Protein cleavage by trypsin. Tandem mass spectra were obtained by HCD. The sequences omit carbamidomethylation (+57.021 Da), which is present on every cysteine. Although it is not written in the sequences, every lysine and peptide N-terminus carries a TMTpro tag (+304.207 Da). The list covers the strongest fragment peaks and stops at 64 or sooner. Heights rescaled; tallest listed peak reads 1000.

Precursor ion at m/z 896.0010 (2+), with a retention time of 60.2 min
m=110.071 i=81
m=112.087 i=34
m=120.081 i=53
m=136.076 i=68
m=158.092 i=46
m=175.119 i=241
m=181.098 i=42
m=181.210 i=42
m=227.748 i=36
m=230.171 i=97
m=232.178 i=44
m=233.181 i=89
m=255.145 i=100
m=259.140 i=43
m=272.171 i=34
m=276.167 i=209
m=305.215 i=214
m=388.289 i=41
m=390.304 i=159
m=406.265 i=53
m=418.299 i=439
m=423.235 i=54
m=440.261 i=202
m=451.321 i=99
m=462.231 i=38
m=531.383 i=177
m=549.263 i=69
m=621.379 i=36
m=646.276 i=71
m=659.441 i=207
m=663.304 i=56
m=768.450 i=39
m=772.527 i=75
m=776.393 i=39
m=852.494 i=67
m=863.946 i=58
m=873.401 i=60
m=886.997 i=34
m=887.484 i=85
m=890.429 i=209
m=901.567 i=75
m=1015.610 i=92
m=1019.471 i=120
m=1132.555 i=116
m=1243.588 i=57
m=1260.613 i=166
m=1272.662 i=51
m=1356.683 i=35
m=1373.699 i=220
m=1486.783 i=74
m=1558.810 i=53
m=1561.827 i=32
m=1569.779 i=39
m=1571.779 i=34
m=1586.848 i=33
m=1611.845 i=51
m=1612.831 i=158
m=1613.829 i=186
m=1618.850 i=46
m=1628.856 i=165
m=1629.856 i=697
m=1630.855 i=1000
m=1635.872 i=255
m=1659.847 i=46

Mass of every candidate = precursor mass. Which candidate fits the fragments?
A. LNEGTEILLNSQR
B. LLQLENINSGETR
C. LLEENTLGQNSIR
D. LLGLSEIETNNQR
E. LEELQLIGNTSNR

Option B.

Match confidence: 0.99
Fragment annotation:
175.119 y1
276.167 y2
462.231 y4
549.263 y5
663.304 y6
776.393 y7
890.429 y8
1019.471 y9
1132.555 y10
1260.613 y11
1373.699 y12
418.299 b1
531.383 b2
659.441 b3
772.527 b4
901.567 b5
1015.610 b6
158.092 y1-NH3
259.140 y2-NH3
646.276 y6-NH3
873.401 y8-NH3
1243.588 y11-NH3
1356.683 y12-NH3
390.304 a1
886.997 prec-H2O^2
887.484 prec-NH3^2
112.087 Imm-R-NH3
305.215 intact tag